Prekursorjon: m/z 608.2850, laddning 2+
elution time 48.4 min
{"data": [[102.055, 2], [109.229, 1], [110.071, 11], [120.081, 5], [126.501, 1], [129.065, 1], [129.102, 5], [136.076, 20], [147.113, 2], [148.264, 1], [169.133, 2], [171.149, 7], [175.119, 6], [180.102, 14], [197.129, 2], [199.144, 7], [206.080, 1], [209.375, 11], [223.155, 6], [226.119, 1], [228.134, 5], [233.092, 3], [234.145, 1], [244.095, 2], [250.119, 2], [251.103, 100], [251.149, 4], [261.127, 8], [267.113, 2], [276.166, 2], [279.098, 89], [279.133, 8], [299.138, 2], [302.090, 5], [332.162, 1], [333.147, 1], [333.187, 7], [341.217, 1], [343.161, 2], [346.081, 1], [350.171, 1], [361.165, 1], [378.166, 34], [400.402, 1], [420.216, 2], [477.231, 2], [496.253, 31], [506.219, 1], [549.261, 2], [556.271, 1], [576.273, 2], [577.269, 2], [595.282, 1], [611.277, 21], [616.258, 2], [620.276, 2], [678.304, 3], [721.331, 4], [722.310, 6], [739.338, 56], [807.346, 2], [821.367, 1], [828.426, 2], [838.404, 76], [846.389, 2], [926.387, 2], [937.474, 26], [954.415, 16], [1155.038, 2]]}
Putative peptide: DYVVQDYGTR
Estimated confidence: very strong
Modified residues: none
Theoretical neutral mass: 1214.5568 Da
Precursor error: -1.1 ppm
Bond coverage: 8 of 9
Neutral mass: 1214.555 Da
Ions assigned: a2 251.10, b2 279.10, y7 838.40, y6 739.34, b3 378.17, y4 496.25, y8 937.47, y5 611.28, immonium Y 136.08, int VV-28 171.15, int VV 199.14, y3 333.19, y6-17 722.31, y1 175.12, int VQ 228.13, y6-18 721.33, int QD 244.10, int VQD 343.16, b4 477.23, y2 276.17, y6-18(2+) 361.17, a3 350.17

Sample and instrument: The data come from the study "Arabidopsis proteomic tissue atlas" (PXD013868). This one is from Arabidopsis thaliana. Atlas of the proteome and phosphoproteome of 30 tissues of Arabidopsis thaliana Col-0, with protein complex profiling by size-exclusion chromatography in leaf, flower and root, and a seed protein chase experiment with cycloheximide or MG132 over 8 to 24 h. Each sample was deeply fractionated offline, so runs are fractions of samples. The sample: strain: Columbia-0; genotype: wild type. The proteins underwent trypsin digestion. The spectra come from Q Exactive HF, and fragmentation was by HCD.